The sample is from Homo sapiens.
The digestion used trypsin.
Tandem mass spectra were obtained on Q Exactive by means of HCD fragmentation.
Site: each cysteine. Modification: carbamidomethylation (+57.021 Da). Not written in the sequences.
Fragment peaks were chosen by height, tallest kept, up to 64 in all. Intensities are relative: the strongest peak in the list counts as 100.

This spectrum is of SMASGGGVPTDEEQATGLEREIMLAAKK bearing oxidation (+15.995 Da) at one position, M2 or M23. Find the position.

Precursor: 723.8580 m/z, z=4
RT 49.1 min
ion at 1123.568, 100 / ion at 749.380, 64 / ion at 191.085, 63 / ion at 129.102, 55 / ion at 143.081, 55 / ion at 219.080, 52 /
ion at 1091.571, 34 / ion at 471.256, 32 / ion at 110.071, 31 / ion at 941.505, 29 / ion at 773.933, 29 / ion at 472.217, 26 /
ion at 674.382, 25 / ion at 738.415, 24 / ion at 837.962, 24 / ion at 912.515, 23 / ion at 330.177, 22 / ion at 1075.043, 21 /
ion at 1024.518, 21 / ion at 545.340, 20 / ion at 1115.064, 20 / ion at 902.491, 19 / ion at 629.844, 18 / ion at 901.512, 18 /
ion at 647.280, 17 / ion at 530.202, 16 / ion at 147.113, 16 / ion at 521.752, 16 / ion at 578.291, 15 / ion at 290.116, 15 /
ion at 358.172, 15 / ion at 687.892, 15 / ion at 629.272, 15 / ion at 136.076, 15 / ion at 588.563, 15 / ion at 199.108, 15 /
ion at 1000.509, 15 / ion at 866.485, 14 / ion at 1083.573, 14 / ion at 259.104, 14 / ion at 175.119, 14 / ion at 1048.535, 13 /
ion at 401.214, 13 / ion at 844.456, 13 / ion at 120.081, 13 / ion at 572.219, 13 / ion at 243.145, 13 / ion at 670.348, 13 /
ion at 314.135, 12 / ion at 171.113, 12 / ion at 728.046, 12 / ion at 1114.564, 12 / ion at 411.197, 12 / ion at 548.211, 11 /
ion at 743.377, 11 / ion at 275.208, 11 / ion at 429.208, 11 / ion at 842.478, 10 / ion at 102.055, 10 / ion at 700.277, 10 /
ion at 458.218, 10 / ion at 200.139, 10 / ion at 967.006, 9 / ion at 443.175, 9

The modification lies on M23, hence SMASGGGVPTDEEQATGLEREIM[+15.9949]LAAKK. Agreement with b_2 at 219.080, y_20^3+ at 749.380 and y_20^2+ at 1123.568 is found for M23 but not for M2.

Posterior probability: 0.99
Fragment ions:
102.06  immonium E
129.10  y_1-H2O
143.08  int AA
147.11  y_1
171.11  int GL
191.09  a_2
199.11  int PT
200.14  int AK
219.08  b_2
259.10  int SGGG
275.21  y_2
290.12  b_3
314.14  int PTD
358.17  int QATG
443.18  int PTDE
530.20  b_7-H2O
548.21  b_7
572.22  int PTDEE
629.27  b_8-H2O
647.28  b_8
687.89  y_12^2+
700.28  int PTDEEQ
738.42  y_13^2+
749.38  y_20^3+
773.93  y_14^2+
837.96  y_15^2+
901.51  y_8-H2O
902.49  y_16^2+
967.01  y_17^2+
1024.52  y_18^2+
1075.04  y_19^2+
1091.57  y_20-CH4SO^2+
1114.56  y_20-H2O^2+
1115.06  y_20-NH3^2+
1123.57  y_20^2+